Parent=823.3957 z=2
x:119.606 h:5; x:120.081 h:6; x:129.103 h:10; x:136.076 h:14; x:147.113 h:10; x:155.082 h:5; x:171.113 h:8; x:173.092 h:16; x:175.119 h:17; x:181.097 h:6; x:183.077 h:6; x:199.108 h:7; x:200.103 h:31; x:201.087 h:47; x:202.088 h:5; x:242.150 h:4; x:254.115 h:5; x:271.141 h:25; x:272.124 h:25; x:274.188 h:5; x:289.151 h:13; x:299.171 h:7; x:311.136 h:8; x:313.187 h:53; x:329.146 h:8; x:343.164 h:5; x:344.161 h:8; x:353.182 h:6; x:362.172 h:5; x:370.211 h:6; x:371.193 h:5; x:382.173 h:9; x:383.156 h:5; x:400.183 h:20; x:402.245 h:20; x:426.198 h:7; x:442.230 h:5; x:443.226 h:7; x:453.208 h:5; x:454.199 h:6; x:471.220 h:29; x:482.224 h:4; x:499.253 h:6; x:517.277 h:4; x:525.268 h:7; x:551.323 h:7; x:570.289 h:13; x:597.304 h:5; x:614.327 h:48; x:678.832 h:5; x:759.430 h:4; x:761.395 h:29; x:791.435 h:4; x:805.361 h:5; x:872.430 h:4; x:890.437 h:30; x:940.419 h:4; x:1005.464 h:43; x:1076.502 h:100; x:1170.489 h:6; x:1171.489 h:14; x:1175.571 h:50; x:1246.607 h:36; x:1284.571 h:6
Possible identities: {"AEAQAVADEFPDQVR": "99%"}
Mods: none
Elemental formula: C70H108N20O26
Calculated monoisotopic mass: 1644.7744 Da
Bonds covered: 13 of 14
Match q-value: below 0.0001
Source protein: Uncharacterized protein (Esi_0103_0021, D8LCE7)
Protein positions: 281-295
Species: Ectocarpus siliculosus
Precursor neutral mass: 1644.777 Da
Order not shown by the fragments: A1-E2
Fragment matches: 1076.50 -> y9, 1175.57 -> y10, 614.33 -> y5, 201.09 -> b2, 1005.46 -> y8, 1246.61 -> y11, 200.10 -> AQ internal, 890.44 -> y7, 761.40 -> y6, 471.22 -> b5, 272.12 -> b3, 271.14 -> AQA internal, 402.25 -> y3, 400.18 -> b4, 175.12 -> y1, 173.09 -> a2, 570.29 -> b6, 382.17 -> b4-18, 171.11 -> AV internal, 329.15 -> EAQ internal, 311.14 -> EAQ-18 internal, 299.17 -> QAV internal, 443.23 -> a5, 183.08 -> b2-18, 120.08 -> immonium F, 370.21 -> AQAV internal, 383.16 -> b4-17, 343.16 -> DQV internal, 453.21 -> b5-18, 597.30 -> y5-17, 274.19 -> y2, 254.12 -> b3-18, 678.83 -> y12-18^2, 242.15 -> AVA internal, 517.28 -> y4, 872.43 -> y7-18

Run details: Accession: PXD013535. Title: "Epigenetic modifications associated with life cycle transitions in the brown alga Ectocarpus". Origin (species): Ectocarpus siliculosus. Recorded for this sample: strain: Ec32; material: histones from isolated nuclei; extract: acid-extracted histones, SDS-PAGE gel band, protease digest. The proteins underwent trypsin digestion. Instrument = Q Exactive HF-X; fragmentation = HCD.